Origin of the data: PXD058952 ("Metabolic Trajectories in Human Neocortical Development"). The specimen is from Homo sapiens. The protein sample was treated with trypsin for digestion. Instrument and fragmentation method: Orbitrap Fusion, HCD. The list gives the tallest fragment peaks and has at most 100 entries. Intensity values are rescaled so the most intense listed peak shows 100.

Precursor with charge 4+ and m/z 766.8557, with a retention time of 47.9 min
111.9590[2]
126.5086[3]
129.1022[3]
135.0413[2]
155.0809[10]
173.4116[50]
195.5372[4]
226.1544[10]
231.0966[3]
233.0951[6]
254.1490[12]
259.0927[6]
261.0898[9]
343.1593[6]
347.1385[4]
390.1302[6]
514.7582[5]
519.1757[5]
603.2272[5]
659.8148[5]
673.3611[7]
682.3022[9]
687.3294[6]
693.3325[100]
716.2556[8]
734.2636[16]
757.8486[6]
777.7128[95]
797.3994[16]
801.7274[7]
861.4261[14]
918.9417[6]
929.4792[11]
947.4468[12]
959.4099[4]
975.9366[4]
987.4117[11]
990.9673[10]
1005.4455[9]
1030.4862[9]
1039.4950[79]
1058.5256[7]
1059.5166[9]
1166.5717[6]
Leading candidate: MEEESGAPGVPSGN(+0.98)GAPGPKGEGERPAQNEK [fairly confident, 90%]
Monoisotopic mass: 3063.3840 Da
Error: +3.2 ppm
Share of listed intensity explained: 74%
Cleavages seen: 11 of 30
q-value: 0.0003
Taxon: Homo sapiens
Neutral mass: 3063.394 Da
Order not fixed by the main ion series: M1-E2, S5-A7, P8-V10, G15-A16, P17-E22, G23-K31
Ion assignments: y1-H2O = 129.1022; internal-PG = 155.0809; internal-PK = 226.1544; internal-EE-CO = 231.0966; a2 = 233.0951; internal-PGV = 254.1490; internal-EE = 259.0927; b2 = 261.0898; b3 = 390.1302; y9++ = 514.7582; b4 = 519.1757; y21+++ = 693.3325; b7-H2O = 716.2556; b7 = 734.2636; y24+++ = 777.7128; y15++ = 797.3994; y17++ = 861.4261; y18++ = 918.9417; y19++ = 947.4468; a10 = 959.4099; b10 = 987.4117; y20++ = 990.9673; y21-H2O++ = 1030.4862; y21++ = 1039.4950